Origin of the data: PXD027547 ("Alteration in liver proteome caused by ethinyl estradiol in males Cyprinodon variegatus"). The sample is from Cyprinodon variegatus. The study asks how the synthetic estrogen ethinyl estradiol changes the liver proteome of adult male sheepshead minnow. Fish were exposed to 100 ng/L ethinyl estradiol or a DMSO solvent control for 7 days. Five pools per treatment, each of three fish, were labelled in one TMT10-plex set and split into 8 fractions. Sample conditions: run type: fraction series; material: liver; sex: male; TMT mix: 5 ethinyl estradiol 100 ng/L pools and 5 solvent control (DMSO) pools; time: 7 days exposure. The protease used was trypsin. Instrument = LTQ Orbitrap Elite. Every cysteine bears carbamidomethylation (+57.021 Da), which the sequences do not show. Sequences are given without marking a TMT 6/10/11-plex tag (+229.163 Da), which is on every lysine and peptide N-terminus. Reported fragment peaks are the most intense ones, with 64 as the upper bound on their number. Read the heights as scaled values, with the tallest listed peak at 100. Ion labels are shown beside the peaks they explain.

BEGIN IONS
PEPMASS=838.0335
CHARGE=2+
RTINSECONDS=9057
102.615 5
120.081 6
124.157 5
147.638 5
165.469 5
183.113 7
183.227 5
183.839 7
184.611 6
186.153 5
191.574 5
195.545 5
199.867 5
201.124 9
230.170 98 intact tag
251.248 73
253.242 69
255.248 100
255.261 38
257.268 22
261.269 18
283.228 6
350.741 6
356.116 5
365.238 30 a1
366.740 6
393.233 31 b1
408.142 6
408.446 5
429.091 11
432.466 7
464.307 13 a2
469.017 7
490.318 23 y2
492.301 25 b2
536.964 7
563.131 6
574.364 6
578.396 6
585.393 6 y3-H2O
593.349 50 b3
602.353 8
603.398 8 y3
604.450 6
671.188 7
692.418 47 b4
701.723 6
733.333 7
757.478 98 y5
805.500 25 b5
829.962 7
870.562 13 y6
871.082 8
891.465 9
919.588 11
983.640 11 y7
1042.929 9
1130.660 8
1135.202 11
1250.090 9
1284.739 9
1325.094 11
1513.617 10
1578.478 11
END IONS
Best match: YVTVILPGLNK - very high
Molecular formula: C74[13C]8H137N15[15N]2O19 | Calculated monoisotopic mass: 1674.0486 Da | Mass error: +2.3 ppm | Backbone bonds with an ion: 8 of 10 | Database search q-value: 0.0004 | Residues the ladder does not order: P7-G8, N10-K11